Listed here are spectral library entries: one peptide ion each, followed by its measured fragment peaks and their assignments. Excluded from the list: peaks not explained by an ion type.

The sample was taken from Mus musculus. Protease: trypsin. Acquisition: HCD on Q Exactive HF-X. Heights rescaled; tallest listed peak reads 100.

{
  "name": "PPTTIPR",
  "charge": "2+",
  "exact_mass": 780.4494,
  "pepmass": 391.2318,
  "x": [70.066,86.097,112.088,167.118,171.113,175.120,181.097,195.113,199.108,255.145,272.172,282.145,294.179,296.160,300.155,333.701,342.706,382.227,385.253,413.240,486.304,587.352,684.404],
  "RelativeIntensity": [100,2,1,4,11,3,2,4,10,9,9,2,1,1,2,3,63,3,5,1,16,17,17],
  "ion": ["imm. P","imm. L/I","imm. R-NH3","a2","int PT-CO","y1","int PT-H2O","b2","int PT","y2-NH3","y2","int PTT-H2O","y5²⁺","b3","int PTT","y6-H2O²⁺","y6²⁺","precursor-H2O²⁺","y3","int PTTI","y4","y5","y6"]
}
Chance of being right: 99%

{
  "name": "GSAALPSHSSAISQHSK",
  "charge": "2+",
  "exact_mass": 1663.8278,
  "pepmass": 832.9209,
  "x": [185.128,198.087,216.098,225.098,234.145,259.140,269.124,287.135,304.140,311.171,322.151,329.182,353.193,371.203,372.224,382.208,400.219,409.183,499.262,532.268,541.273,567.252,568.280,575.783,584.788,586.294,624.309,633.315,680.851,689.857,699.378,716.354,721.362,725.375,759.868,760.889,770.414,823.916,857.446,877.416,895.426,944.479,966.465,1079.548,1081.538,1168.571,1247.612,1265.624,1294.638,1378.707],
  "RelativeIntensity": [3,34,30,8,12,23,10,100,4,4,4,5,4,18,29,16,20,4,3,5,14,5,3,3,5,22,15,63,3,12,7,3,4,4,3,4,5,8,10,3,7,17,3,5,8,8,10,74,5,4],
  "ion": ["int AL","b3-H2O","b3","int SH","y2","a4","b4-H2O","b4","int PSH-H2O","int ISQ-H2O","int PSH","int ISQ","y3-H2O","y3","a5","b5-H2O","b5","int PSHS","y4","y10-H2O²⁺","y10²⁺","int PSHSSA","y5-H2O","y11-H2O²⁺","y11²⁺","y5","y12-H2O²⁺","y12²⁺","y13-H2O²⁺","y13²⁺","y6","b15²⁺","b8","y14²⁺","b16²⁺","y15²⁺","y7","precursor-H2O²⁺","y8","b10-H2O","b10","y9","b11","b12","y10","y11","y12-H2O","y12","b14","y13"]
}
Chance of being right: 99%